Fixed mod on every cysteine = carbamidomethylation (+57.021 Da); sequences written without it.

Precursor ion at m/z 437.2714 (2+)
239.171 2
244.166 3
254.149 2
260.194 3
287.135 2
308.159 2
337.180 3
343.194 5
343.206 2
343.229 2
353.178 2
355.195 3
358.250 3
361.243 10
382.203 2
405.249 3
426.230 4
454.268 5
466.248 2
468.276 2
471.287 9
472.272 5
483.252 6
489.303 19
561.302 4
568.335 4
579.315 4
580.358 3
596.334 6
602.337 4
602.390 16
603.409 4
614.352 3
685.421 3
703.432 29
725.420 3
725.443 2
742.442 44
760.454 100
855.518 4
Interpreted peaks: 260.194 y2 +LK, 361.243 y3 +T, 489.303 y4 +Q, 602.390 y5 +L, 703.432 y6 +T, 760.454 y7 +G, 614.352 b6, 343.229 y3-18, 471.287 y4-18, 472.272 y4-17, 685.421 y6-18, 742.442 y7-18, 254.149 b3-18, 596.334 b6-18, 244.166 a3, 343.194 internal TLQ
Match: LGTLQTLK
Certainty: 99%
Molecular formula: C39H72N10O12; Monoisotopic mass: 872.5331 Da; Mass error: -5.6 ppm; Explained intensity: 77%; Protein match: Translation initiation factor IF-2 (infB, Q9AC25); Organism: Caulobacter vibrioides; Neutral mass: 872.528 Da; Termini: one end was not made by the enzyme; Residues the ladder does not order: L7-K8

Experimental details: Source organism: Caulobacter vibrioides NA1000. Recorded for this sample: strain: NA1000; medium: PYE. Proteins were subjected to digestion with trypsin. The instrument in this experiment was timsTOF Pro.